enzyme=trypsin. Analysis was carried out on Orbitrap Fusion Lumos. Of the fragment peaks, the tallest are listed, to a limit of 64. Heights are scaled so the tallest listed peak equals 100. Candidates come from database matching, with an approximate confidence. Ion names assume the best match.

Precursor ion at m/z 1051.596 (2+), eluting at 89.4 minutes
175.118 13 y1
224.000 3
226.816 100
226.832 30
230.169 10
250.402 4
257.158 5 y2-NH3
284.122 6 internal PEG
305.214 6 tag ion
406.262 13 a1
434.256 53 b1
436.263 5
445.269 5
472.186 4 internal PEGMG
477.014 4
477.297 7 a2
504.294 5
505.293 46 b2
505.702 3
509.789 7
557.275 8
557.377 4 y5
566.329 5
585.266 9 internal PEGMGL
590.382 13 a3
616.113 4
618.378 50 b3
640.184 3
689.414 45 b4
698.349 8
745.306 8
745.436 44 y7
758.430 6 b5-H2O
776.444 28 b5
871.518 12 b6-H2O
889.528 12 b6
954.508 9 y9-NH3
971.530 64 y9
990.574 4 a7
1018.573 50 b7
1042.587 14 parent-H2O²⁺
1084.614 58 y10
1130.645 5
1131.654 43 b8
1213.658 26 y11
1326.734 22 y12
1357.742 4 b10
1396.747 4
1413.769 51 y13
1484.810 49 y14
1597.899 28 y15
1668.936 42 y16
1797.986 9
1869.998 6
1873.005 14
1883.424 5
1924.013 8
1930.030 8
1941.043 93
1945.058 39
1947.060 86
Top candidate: [+304.2071]-EALASLELPEGMGLIVR 0.99
Mods: a TMTpro tag on the N-terminus; Molecular formula: C87[13C]7H161N21[15N]2O28S; Matched intensity: 63%; Bonds covered: 11 of 16; Measured neutral mass: 2101.177 Da